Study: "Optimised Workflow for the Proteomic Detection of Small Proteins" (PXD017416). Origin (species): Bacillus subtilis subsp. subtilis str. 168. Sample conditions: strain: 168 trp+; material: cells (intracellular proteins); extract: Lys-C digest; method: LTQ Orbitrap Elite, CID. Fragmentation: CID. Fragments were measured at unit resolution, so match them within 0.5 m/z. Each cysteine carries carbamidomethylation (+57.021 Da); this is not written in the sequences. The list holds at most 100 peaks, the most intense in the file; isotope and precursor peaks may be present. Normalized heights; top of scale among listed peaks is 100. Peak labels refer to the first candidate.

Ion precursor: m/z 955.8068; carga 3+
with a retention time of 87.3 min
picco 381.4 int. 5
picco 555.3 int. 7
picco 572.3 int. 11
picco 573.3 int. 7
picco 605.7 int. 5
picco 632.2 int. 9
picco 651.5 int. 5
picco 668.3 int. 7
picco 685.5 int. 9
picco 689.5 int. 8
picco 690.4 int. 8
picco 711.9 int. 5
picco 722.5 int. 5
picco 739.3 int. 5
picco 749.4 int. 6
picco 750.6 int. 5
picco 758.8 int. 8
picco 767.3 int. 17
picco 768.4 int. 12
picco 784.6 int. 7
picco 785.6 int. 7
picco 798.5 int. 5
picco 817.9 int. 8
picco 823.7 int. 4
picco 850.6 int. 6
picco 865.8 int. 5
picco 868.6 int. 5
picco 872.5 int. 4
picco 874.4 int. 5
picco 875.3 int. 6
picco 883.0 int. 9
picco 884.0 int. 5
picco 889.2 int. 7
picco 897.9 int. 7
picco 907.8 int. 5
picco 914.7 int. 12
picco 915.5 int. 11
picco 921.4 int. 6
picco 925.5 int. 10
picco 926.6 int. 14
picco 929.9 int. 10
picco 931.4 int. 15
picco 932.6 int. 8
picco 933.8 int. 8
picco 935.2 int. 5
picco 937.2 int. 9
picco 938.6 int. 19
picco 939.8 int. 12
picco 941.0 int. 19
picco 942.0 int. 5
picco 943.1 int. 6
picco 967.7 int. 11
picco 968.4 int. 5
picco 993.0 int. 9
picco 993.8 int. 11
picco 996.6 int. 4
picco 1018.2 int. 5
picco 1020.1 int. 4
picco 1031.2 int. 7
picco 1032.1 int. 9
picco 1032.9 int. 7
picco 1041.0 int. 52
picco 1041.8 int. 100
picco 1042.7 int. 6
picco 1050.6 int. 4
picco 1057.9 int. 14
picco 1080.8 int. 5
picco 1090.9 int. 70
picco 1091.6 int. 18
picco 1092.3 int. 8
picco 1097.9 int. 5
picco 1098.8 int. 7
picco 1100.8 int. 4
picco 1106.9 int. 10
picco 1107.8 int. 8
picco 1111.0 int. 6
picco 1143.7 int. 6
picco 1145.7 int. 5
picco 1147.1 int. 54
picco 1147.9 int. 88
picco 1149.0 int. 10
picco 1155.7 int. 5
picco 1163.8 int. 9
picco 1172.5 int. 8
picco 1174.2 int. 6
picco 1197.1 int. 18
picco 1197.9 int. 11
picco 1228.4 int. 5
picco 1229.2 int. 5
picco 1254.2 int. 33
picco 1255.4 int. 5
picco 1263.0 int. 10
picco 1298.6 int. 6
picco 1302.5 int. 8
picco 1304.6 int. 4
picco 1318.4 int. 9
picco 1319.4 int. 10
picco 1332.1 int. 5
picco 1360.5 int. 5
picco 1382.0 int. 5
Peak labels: 572.3 = b5; 632.2 = y12++; 685.5 = b6; 689.5 = y13++; 767.3 = y15++ or b7-NH3; 931.4 = b8; 932.6 = b8 iso1; 967.7 = y19++; 1032.1 = y20-H2O++; 1041.0 = y20++; 1090.9 = y21++; 1147.1 = y22++; 1197.1 = y23++; 1318.4 = y25++
Candidate: NDENVLVFGEDVGVN[+0.9840]GGVFRATEGLQK as its M+1 isotope
Conf.: 0.60
Other contenders: NDEN[+0.9840]VLVFGEDVGVN[+0.9840]GGVFRATEGLQK - 0.10; none of these - 0.30
Observed mass: 2864.399 Da (M+1 peak)